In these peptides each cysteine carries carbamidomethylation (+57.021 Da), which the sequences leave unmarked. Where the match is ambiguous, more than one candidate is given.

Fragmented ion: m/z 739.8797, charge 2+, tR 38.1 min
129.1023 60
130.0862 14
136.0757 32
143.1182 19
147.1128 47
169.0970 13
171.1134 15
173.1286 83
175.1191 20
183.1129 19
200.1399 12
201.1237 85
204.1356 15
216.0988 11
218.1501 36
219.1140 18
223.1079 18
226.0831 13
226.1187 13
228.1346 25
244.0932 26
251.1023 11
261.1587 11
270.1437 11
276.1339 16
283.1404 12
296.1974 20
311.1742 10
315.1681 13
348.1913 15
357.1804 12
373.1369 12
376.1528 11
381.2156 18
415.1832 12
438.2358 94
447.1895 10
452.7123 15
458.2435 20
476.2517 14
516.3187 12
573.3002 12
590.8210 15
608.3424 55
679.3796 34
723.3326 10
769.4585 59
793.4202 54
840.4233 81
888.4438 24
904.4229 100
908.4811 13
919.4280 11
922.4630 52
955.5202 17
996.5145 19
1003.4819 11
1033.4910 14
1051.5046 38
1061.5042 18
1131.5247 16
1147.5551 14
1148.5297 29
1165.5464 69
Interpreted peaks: no ion series assigned
Leading candidate: unknown

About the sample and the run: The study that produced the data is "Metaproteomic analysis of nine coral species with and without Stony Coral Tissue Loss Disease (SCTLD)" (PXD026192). Enzyme: trypsin. MS used: Orbitrap Fusion Lumos.